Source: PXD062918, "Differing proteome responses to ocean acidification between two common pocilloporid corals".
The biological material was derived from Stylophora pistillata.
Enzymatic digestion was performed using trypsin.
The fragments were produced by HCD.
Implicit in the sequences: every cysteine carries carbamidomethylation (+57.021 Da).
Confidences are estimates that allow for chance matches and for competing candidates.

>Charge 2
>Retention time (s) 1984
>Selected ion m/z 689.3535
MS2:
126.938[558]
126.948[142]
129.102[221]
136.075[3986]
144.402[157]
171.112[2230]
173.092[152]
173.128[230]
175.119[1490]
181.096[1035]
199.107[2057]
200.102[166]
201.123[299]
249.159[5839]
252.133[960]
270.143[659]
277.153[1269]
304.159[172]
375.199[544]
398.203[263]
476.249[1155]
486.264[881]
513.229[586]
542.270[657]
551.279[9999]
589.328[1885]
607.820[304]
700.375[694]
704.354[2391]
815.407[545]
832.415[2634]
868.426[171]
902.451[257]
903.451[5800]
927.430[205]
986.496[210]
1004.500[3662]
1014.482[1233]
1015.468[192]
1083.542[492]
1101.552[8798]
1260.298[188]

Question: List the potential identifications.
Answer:
#1 YLPTAQDLTAER (99%)

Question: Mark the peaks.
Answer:
136.075 imm. Y
171.112 internal PT-28
173.092 internal TA
175.119 y1
181.096 internal PT-18
199.107 internal PT
200.102 internal AQ
249.159 a2
252.133 internal PTA-18
270.143 internal PTA
277.153 b2
304.159 y2
375.199 y3
398.203 internal PTAQ
476.249 y4
513.229 internal PTAQD
542.270 y10-18^2+
551.279 y10^2+
589.328 y5
607.820 y11^2+
704.354 y6
832.415 y7
902.451 b8
903.451 y8
986.496 b9-17
1004.500 y9
1083.542 y10-18
1101.552 y10

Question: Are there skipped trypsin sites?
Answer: No, none.